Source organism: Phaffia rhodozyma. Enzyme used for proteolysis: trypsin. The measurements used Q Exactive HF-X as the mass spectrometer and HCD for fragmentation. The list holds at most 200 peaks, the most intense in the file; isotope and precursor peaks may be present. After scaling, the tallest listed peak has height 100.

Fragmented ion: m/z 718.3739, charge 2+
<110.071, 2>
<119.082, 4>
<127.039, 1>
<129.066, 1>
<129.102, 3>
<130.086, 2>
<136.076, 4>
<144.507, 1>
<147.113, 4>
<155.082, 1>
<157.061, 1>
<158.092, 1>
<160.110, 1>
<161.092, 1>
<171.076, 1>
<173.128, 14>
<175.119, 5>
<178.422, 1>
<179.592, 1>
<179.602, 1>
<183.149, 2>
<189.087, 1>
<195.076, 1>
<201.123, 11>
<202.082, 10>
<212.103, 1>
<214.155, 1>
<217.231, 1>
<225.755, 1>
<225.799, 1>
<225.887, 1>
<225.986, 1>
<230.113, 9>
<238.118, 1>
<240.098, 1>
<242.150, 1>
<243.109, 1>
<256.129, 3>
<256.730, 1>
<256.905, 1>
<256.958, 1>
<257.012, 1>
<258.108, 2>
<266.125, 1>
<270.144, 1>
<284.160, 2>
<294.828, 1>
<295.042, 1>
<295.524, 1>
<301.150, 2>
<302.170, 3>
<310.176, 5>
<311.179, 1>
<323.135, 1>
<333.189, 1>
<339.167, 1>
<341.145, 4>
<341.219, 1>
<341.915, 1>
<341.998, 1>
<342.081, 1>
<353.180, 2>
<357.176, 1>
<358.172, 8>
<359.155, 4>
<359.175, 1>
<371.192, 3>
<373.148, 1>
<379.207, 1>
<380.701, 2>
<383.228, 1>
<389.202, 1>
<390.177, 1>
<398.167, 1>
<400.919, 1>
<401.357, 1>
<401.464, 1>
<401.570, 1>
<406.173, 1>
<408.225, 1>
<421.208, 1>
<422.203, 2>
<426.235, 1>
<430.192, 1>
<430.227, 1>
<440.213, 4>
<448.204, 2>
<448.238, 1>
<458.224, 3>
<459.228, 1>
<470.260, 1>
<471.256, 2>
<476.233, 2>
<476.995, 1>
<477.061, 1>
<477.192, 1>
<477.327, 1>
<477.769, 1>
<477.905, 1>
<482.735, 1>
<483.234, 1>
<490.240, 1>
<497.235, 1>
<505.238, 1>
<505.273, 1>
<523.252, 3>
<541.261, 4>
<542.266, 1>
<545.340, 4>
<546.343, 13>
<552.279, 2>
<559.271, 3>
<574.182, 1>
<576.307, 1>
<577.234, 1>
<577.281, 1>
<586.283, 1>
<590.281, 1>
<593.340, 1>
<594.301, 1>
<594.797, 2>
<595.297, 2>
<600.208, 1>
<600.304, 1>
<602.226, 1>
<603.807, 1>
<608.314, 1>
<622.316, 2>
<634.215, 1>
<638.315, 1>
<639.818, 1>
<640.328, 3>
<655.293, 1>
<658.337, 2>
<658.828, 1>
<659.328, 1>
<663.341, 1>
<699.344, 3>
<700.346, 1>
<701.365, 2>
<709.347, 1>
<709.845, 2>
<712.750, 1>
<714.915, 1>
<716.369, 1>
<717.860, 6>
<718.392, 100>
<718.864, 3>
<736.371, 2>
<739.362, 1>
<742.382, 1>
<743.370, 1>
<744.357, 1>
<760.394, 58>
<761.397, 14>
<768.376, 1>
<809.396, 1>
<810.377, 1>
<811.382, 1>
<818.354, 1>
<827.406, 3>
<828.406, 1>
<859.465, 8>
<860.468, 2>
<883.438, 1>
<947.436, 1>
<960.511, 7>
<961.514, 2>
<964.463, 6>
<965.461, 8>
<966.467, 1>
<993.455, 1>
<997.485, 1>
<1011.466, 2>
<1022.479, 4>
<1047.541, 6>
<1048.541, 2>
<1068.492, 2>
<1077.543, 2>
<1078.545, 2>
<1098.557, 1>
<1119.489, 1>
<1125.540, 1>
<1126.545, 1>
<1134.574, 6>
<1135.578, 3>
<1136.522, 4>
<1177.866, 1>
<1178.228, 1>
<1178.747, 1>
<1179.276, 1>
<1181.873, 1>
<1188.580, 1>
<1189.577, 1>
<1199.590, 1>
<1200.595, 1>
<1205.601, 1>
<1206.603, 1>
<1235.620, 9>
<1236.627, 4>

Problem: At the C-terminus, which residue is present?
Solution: Arginine [R].

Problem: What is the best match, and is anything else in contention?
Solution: TVTSSTVPSAATSAR, 99%

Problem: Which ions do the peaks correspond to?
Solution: 175.119: y1, 333.189: y3, 505.273: y5, 576.307: y6, 663.341: y7, 760.394: y8, 380.701: y8++, 859.465: y9, 960.511: y10, 1047.541: y11, 1134.574: y12, 1235.620: y13, 201.123: b2, 302.170: b3, 389.202: b4, 476.233: b5, 577.281: b6, 158.092: y1-NH3, 742.382: y8-H2O, 743.370: y8-NH3, 284.160: b3-H2O, 371.192: b4-H2O, 458.224: b5-H2O, 559.271: b6-H2O, 658.337: b7-H2O, 173.128: a2, 448.238: a5, 161.092: int(TS-CO), 171.076: int(TS-H2O), 189.087: int(TS), 212.103: int(SAA-H2O), 230.113: int(SAA), 238.118: int(PSA-H2O), 256.129: int(PSA), 459.228: b5-H2O 13C, 761.397: y8 13C, 860.468: y9 13C, 961.514: y10 13C, 1048.541: y11 13C, 1135.578: y12 13C, 1236.627: y13 13C
Probable co-eluting peptide: SNVNGPETNDVYK, charge 2, m/z 718.84; its peaks: 147.113: y1, 202.082: b2, 301.150: b3, 310.176: y2, 638.315: y5, 739.362: y6, 965.461: y8, 1022.479: y9, 1136.522: y10